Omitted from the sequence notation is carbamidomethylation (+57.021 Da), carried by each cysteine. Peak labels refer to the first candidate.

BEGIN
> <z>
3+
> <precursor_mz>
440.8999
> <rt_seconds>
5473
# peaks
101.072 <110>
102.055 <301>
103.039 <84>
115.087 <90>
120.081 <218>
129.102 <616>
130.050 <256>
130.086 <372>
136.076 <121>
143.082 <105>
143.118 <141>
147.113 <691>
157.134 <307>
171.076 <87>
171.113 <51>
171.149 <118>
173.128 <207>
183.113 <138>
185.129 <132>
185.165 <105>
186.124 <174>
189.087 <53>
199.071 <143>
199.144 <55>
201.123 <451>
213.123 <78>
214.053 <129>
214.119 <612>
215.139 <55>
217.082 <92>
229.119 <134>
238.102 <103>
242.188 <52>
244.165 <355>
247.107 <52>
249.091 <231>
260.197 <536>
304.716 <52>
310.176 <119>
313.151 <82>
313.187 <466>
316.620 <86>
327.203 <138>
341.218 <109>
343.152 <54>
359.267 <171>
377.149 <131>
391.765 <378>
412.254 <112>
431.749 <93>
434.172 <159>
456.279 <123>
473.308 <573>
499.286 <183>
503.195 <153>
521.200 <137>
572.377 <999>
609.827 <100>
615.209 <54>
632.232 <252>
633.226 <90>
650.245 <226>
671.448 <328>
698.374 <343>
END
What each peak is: 147.113 is y1 +K; 260.197 is y2 +L; 359.267 is y3 +V; 473.308 is y4 +N; 572.377 is y5 +V; 671.448 is y6 +V; 249.091 is b2 +TM(+15.99); 377.149 is b3 +Q; 434.172 is b4 +G; 521.200 is b5 +S; 650.245 is b6 +E; 129.102 is y1-18; 130.086 is y1-17; 242.188 is y2-18; 456.279 is y4-17; 313.151 is b3-64; 503.195 is b5-18; 632.232 is b6-18; 313.187 is internal VVN; 327.203 is internal NVL; 412.254 is internal VVNV; 101.072 is imm(Q); 102.055 is imm(E)
First choice: TM(+15.99)QGSEVVNVLK
Reliability: 0.99
Mods: oxidation on M2
Elemental formula: C55H97N15O20S
Precursor mass error: +1.8 ppm
Backbone bonds with an ion: 10 of 11
Source protein: Programmed cell death 6-interacting protein (PDCD6IP, Q8WUM4)
Residues: 542-553
Order not fixed by the main ion series: T1-M2

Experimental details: The sample material stems from Homo sapiens. Recorded for this sample: material: colorectal tissue, microdissected cells (FFPE); clinical group: normal mucosa. The proteins were cleaved with trypsin. Ions fragmented via HCD.